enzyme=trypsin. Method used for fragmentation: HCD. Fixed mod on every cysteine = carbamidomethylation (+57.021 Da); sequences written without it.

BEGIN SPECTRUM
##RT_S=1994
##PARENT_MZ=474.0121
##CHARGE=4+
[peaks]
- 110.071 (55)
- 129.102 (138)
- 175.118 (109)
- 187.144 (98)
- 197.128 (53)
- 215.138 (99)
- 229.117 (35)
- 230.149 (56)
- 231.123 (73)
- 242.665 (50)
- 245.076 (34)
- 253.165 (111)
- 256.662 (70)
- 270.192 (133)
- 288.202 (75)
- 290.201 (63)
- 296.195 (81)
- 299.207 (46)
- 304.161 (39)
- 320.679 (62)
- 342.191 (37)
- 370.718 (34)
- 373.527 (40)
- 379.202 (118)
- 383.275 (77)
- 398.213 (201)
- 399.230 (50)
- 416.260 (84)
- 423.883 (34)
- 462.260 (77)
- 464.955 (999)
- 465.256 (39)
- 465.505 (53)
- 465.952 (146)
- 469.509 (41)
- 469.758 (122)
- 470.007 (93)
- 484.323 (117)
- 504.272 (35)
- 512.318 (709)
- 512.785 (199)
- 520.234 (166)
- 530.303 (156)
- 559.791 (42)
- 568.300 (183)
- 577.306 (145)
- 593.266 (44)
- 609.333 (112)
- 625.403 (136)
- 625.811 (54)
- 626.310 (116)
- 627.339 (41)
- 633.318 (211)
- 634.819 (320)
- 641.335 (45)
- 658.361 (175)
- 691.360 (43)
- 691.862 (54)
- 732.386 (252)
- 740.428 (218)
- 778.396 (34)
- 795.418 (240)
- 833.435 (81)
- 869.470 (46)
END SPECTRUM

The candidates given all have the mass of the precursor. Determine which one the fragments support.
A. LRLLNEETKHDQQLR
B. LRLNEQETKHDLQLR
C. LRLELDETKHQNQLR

Candidate C. Match counts for b and y ions: 5 for A, 5 for B and 21 for C.

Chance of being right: 99%
Fragment annotation: 512.318 b4 | 634.819 y10^2+ | 795.418 y6 | 740.428 b6 | 398.213 y6^2+ | 512.785 y8^2+ | 568.300 y9-H2O^2+ | 658.361 y5 | 530.303 y4 | 577.306 y9^2+ | 625.403 b5 | 270.192 b2 | 469.758 precursor-NH3^4+ | 484.323 a4 | 626.310 y10-NH3^2+ | 609.333 b10-H2O^2+ | 253.165 b2-NH3 | 175.118 y1 | 470.007 precursor-NH3^4+ M+1 | 416.260 y3 | 462.260 y7^2+ | 383.275 b3 | 288.202 y2 | 256.662 b4^2+ | 230.149 TK internal | 110.071 immonium H | 691.862 y11^2+ M+1 | 625.811 y10-H2O^2+ | 399.230 y3-NH3 | 869.470 b7 | 641.335 y5-NH3 | 691.360 y11^2+ | 469.509 precursor-H2O^4+ | 342.191 y8^3+ | 229.117 LD internal | 504.272 y8-NH3^2+ | 778.396 y6-NH3 | 370.718 b6^2+ | 245.076 DE internal